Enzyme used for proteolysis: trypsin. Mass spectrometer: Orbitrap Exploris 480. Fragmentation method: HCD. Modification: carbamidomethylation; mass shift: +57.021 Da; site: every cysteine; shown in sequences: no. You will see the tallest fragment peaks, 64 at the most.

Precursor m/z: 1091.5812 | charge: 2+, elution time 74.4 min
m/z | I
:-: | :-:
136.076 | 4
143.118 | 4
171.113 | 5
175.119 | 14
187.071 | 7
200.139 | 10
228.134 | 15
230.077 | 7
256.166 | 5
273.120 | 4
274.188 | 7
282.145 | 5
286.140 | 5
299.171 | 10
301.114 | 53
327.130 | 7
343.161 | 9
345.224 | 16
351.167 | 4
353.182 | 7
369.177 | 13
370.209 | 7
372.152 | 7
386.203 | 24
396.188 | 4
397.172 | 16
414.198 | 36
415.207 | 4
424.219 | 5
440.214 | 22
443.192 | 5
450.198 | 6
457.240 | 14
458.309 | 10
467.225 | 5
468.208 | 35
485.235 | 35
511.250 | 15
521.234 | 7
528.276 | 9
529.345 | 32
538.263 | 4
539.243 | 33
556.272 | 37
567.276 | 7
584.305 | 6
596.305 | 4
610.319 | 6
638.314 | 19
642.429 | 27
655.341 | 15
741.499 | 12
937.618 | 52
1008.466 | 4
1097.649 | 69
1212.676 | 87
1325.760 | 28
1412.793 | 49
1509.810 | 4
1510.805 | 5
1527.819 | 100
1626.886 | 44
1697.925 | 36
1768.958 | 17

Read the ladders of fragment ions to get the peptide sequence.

Precursor m/z = 1091.5812, charge = 2+, neutral mass = 2181.148 Da.

y ions: C-terminus first, starting mass water plus a proton (19.018):
y1 175.119: +156.101 = R
y2 274.188: +99.069 = V
y3 345.224: +71.036 = A
y4 458.309: +113.085 = L/I
y5 529.345: +71.036 = A
y6 642.429: +113.084 = L/I
y7 741.499: +99.070 = V
y9 937.618: +196.119 = a gap (could be P + V, in either order)
y10 1097.649: +160.031 = C(+57.02)
y11 1212.676: +115.027 = D
y12 1325.760: +113.084 = L/I
y13 1412.793: +87.033 = S
y14 1527.819: +115.026 = D
y15 1626.886: +99.067 = V
y16 1697.925: +71.039 = A
y17 1768.958: +71.033 = A
Whole peptide (MH+) minus the last y ion: 413.20 = a gap that this step does not resolve

Beginning at a proton (1.007), read the b ions from the N-terminus:
b? 187.071: +186.064 = a gap (could be W, or A + D, or E + G, in either order)
b? 301.114: +114.043 = N
b? 414.198: +113.084 = L/I
b? 485.235: +71.037 = A
b? 556.272: +71.037 = A
b? 655.341: +99.069 = V

That gives [186.064]NLAAVDSLDC[196.119]VLALAVR; these steps do not settle the rest. Any L could be I.

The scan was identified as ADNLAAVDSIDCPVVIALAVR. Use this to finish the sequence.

- AD: calculated 186.064, observed 186.064
- PV: calculated 196.121, observed 196.119
Calculated mass 2181.146 Da; observed 2181.148 Da.

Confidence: 99%
Ion assignments:
143.118	internal-AV-CO
171.113	internal-AV
175.119	y1
187.071	b2
200.139	internal-NL-CO
228.134	internal-NL
230.077	internal-DN
256.166	internal-LAA
273.120	a3
274.188	y2
286.140	internal-AVD
299.171	internal-NLA
301.114	b3
343.161	internal-DNL
345.224	y3
370.209	internal-NLAA
386.203	a4
396.188	b4-H2O
397.172	b4-NH3
414.198	b4
457.240	a5
458.309	y4
467.225	b5-H2O
468.208	b5-NH3
485.235	b5
528.276	a6
529.345	y5
538.263	b6-H2O
539.243	b6-NH3
556.272	b6
638.314	b7-NH3
642.429	y6
655.341	b7
741.499	y7
937.618	y9
1097.649	y10
1212.676	y11
1325.760	y12
1412.793	y13
1509.810	y14-H2O
1510.805	y14-NH3
1527.819	y14
1626.886	y15
1697.925	y16
1768.958	y17